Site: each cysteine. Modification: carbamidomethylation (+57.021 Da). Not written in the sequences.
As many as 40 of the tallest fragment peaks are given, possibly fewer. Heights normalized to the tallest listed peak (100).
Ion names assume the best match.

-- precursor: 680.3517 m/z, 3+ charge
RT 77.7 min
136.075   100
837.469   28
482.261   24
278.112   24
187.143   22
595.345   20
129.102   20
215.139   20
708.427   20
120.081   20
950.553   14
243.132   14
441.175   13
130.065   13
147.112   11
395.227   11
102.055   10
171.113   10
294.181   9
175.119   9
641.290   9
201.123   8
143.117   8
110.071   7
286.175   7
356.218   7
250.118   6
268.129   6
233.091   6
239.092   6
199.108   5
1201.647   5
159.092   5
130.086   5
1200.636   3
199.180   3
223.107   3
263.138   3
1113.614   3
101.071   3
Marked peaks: 147.112 (y1 +K); 294.181 (y2 +F); 395.227 (y3 +T); 482.261 (y4 +S); 595.345 (y5 +I); 708.427 (y6 +L); 837.469 (y7 +E); 950.553 (y8 +L); 1113.614 (y9 +Y); 278.112 (b2 +YN); 441.175 (b3 +Y); 641.290 (b5 +VT); 129.102 (y1-H2O); 130.086 (y1-NH3); 250.118 (a2); 171.113 (internal-TP-CO); 199.108 (internal-TP); 201.123 (internal-VT); 215.139 (internal-LE-CO); 243.132 (internal-LE); 263.138 (internal-YV); 356.218 (internal-LEL); 102.055 (immonium E); 120.081 (immonium F); 136.075 (immonium Y)
Peptide: YNYVTPTSYLELISTFK, probability 99%
Mods: none
Formula: C97H143N19O29
Calculated monoisotopic mass: 2038.0299 Da
Intensity explained: 80%
Backbone bonds with an ion: 12 of 16
Protein: Dynein axonemal heavy chain 7 (DNAH7, Q8WXX0)
Residues: 2555-2571
Taxon: Homo sapiens

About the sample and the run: The sample under study is from Homo sapiens. Experimental condition: material: ejaculated spermatozoa. Digest: trypsin. Fragmentation technique: HCD.